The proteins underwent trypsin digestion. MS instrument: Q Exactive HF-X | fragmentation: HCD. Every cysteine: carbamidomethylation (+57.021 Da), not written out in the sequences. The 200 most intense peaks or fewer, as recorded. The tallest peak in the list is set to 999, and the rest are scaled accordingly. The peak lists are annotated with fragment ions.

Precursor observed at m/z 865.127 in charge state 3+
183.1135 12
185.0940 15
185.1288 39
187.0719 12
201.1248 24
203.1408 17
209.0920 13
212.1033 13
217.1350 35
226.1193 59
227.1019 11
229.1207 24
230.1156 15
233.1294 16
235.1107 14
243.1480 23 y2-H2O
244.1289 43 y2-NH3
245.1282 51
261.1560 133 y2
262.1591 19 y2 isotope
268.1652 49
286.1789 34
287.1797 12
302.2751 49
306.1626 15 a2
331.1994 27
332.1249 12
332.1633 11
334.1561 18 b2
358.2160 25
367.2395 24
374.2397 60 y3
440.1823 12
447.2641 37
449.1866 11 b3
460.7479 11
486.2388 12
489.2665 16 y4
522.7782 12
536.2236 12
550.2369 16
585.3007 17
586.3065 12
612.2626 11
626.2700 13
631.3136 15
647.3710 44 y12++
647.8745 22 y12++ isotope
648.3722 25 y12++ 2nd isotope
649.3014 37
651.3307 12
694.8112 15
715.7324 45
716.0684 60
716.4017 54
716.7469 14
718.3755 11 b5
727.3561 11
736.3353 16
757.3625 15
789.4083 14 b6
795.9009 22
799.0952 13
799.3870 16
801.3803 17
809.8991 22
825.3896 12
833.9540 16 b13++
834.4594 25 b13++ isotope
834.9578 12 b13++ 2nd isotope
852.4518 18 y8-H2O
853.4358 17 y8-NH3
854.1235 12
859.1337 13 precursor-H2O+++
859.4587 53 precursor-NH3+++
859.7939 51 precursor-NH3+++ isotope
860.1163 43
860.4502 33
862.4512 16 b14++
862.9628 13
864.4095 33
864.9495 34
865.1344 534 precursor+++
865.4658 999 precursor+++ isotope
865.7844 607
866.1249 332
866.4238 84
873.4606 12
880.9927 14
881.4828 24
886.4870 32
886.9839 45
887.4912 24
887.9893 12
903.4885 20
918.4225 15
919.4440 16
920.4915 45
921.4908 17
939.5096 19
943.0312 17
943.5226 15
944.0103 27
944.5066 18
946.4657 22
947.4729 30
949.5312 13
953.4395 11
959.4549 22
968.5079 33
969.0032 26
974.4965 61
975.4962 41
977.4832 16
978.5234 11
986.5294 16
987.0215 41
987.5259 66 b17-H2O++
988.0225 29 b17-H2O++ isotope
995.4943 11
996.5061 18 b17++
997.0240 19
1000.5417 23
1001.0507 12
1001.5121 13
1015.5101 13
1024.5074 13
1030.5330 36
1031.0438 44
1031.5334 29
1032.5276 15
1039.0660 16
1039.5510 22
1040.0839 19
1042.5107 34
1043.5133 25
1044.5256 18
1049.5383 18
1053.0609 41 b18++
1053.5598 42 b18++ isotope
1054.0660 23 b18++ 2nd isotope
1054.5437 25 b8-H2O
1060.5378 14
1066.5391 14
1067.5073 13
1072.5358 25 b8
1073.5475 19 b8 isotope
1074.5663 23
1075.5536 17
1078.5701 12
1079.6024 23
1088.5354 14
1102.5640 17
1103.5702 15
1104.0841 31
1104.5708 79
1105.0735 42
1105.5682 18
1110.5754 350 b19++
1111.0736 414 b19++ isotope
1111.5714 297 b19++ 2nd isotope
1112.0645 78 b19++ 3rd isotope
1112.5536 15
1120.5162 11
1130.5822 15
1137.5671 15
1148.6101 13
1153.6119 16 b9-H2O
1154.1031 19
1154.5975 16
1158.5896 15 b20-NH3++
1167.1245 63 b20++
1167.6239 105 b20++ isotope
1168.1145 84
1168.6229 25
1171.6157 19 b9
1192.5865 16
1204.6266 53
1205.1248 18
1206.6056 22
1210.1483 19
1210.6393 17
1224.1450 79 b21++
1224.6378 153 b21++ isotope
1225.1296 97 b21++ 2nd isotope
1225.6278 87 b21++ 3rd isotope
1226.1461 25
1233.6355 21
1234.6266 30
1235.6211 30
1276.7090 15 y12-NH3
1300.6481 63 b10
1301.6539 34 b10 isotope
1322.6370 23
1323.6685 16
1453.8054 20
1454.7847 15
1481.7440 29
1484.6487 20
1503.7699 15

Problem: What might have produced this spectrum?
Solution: FWDLRAPWVEPLRGPNGLDINK, probability 99%

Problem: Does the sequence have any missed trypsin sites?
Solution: The missed-cleavage count is 2, with no cut after R5 and R13.

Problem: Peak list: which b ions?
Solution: b2, b3, b5, b6, b8, b9, b10, b13, b14, b17, b18, b19, b20 and b21.

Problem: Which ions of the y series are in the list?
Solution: y2, y3, y4 and y12.